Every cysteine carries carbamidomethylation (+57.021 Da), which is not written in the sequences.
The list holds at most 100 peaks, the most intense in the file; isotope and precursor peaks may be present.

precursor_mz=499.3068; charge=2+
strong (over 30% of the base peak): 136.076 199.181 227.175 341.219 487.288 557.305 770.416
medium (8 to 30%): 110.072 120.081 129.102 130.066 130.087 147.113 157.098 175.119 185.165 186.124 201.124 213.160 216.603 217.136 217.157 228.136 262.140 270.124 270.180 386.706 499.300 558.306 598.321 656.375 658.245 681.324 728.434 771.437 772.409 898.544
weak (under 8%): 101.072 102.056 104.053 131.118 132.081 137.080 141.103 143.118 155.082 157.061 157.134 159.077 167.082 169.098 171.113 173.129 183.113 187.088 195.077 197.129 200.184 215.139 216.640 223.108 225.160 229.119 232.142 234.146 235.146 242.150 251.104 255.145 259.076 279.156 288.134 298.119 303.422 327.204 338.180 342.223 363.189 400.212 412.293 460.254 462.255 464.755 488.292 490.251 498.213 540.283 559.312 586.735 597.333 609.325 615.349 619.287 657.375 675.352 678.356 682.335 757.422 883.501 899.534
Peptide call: VGLIQPGSVK (confidence 99%)
Elemental formula: C45H80N12O13
Calculated monoisotopic mass: 996.5968 Da
Precursor mass error: +2.3 ppm
Matched intensity: 17%
Precursor neutral mass: 996.599 Da
Specificity: one end was not made by the enzyme
Annotation: y5 (487.288) | a2 (129.102) | y1 (147.113) | b3 (270.180) | y6-NH3 (598.321) | y1-NH3 (130.087) | y7 (728.434) | y9 (898.544) | b2 (157.098) | y6 (615.349) | y5 M+1 (488.292) | Imm-Q (101.072) | y6-H2O (597.333) | y5-H2O²⁺ (235.146)

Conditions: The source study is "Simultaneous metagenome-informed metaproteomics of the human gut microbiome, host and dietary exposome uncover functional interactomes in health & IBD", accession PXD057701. Organisms in this study: Homo sapiens and Mus musculus. Digestion enzyme: trypsin. The fragmentation method was HCD.